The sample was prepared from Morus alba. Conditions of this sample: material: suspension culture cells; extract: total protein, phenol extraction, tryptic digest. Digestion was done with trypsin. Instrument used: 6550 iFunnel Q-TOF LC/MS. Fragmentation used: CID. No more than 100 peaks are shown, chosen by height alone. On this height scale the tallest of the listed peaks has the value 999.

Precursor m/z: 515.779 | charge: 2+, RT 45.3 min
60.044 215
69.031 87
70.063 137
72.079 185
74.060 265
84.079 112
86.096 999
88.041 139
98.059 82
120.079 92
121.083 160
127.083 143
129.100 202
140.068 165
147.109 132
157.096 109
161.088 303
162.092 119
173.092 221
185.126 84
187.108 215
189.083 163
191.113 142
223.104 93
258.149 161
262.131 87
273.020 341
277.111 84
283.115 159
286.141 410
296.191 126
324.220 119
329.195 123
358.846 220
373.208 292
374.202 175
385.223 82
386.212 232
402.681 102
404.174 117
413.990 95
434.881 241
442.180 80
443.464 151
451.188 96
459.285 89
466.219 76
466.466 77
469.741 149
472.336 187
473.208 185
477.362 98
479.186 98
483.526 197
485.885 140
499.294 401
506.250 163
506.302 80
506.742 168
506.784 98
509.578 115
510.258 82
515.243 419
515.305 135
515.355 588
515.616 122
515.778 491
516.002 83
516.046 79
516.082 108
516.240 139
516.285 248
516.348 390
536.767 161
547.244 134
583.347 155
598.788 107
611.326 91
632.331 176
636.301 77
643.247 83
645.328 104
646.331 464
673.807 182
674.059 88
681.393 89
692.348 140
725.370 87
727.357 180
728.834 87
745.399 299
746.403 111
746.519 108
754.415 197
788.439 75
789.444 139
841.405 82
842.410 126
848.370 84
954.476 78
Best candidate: DGIVM(+15.99)LGGPR (0.85); or anything else (0.15)
Elemental formula: C43H75N13O14S
Matched intensity: 24%
Cleavages seen: 5 of 9
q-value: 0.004
Residues whose order the peaks leave open: D1-I3, G8-R10
Annotated peaks: 329.195 y3; 386.212 y4; 499.294 y5; 646.331 y6; 745.399 y7; 373.208 y7++; 286.141 b3; 645.328 b6; 88.041 a1; 258.149 a3; 70.063 immonium P; 72.079 immonium V; 86.096 immonium L/I; 746.403 y7 isotope